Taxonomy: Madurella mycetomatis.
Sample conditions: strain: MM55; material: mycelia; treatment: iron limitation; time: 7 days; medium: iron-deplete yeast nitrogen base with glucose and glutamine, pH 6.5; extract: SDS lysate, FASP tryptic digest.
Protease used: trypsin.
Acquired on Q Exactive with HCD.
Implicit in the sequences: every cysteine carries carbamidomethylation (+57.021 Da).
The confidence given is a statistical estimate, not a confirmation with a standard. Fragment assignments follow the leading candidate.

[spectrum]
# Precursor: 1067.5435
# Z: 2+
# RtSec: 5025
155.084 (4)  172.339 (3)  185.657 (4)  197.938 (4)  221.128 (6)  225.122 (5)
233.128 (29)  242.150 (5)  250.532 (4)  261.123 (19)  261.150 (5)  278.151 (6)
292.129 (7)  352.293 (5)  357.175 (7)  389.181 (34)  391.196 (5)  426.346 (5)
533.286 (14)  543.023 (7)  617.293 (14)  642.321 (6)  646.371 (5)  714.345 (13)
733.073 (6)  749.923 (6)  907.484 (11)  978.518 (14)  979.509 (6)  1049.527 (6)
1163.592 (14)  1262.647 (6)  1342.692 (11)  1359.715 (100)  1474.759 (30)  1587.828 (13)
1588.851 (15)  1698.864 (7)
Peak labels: y5 533.286, y6 +I 646.371, y8 +FN 907.484, y9 +A 978.518, y11 +NA 1163.592, y12 +V 1262.647, y13 +P 1359.715, y14 +D 1474.759, y15 +L 1587.828, y13-NH3 1342.692, y16-NH3 1698.864, y18-H2O^2 979.509, b6-H2O 642.321, internal-PY-CO 233.128, internal-QL 242.150, internal-PY 261.123, internal-YQ 292.129, internal-QLD 357.175, internal-PYQ 389.181, internal-PYQLD 617.293, internal-PYQLDP 714.345
Rank 1: GTPYQLDPVNAAFNIGAMVR (confidence 0.90)
PTMs: none
Share of listed intensity explained: 79%
Backbone bonds with an ion: 9 of 19
From protein: 2-methylcitrate dehydratase, mitochondrial (MMYC01_202071, A0A175WBA4)
Taxon: Madurella mycetomatis
Precursor neutral mass: 2133.072 Da
Order not shown by the fragments: G1-Q5, N10-A11, F13-N14, G16-R20